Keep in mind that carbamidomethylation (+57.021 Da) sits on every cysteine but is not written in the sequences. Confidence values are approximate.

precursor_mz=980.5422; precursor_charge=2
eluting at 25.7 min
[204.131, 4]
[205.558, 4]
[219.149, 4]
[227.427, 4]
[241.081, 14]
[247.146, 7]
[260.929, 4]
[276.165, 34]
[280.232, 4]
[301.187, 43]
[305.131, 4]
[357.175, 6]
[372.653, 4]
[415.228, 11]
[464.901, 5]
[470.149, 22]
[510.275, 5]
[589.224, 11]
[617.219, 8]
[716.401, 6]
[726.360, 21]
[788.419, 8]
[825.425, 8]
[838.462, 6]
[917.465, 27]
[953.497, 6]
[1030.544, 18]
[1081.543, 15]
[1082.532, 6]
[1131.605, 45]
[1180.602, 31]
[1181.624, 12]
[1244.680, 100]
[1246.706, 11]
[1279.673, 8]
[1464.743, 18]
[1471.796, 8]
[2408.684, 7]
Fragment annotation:
276.165  y2
788.419  y7
917.465  y8
1030.544  y9
1131.605  y10
1244.680  y11
1471.796  y13
247.146  b2
716.401  b6
219.149  a2
357.175  LEN internal
Peptide candidates:
1) VFLENILTLENAVLDTR (0.99)
Modifications: none
Elemental formula: C88H146N22O28
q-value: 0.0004
Neutral mass: 1959.070 Da

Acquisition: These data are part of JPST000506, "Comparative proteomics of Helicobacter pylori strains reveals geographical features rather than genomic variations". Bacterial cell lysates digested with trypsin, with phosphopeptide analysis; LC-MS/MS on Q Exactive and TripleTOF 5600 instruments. The protein sample was treated with trypsin for digestion.